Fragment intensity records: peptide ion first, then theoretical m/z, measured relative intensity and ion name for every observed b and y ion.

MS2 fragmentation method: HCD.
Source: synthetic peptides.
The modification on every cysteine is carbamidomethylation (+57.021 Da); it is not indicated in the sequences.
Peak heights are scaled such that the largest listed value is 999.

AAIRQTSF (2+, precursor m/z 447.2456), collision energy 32
	143.081(260) [b2]
	166.086(999) [y1]
	253.118(270) [y2]
	270.666(20) [b5 2+]
	412.267(230) [b4]
	540.325(200) [b5]
	638.326(330) [y5]
	641.373(330) [b6]
	728.405(400) [b7]
	751.410(549) [y6]
	822.447(190) [y7]

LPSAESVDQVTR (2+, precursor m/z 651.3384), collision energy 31
	175.119(110) [y1]
	211.144(150) [b2]
	276.167(70) [y2]
	298.176(80) [b3]
	369.213(50) [b4]
	375.235(20) [y3]
	498.256(60) [b5]
	503.294(180) [y4]
	594.796(999) [y11 2+]
	618.321(260) [y5]
	717.389(150) [y6]
	799.383(20) [b8]
	804.421(490) [y7]
	933.464(430) [y8]
	1004.501(360) [y9]
	1091.533(749) [y10]
	1188.585(150) [y11]

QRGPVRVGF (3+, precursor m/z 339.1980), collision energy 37
	143.087(44) [b2 2+]
	166.086(999) [y1]
	223.108(222) [y2]
	285.167(144) [b2]
	322.176(55) [y3]
	342.188(422) [b3]
	347.709(322) [b6 2+]
	425.754(44) [b8 2+]
	439.241(55) [b4]
	444.264(67) [y8 2+]
	478.277(733) [y4]
	538.310(466) [b5]
	577.346(511) [y5]
	674.398(111) [y6]
	731.420(300) [y7]

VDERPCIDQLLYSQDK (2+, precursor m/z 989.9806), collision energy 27
	147.113(91) [y1]
	390.198(45) [y3]
	477.230(227) [y4]
	500.246(91) [b4]
	613.795(45) [b10 2+]
	640.294(136) [y5]
	882.933(999) [y14 2+]
	985.441(136) [b8]
	994.520(136) [y8]
	1226.583(45) [b10]
	1339.667(91) [b11]
	1502.731(136) [b12]
	1832.848(45) [b15]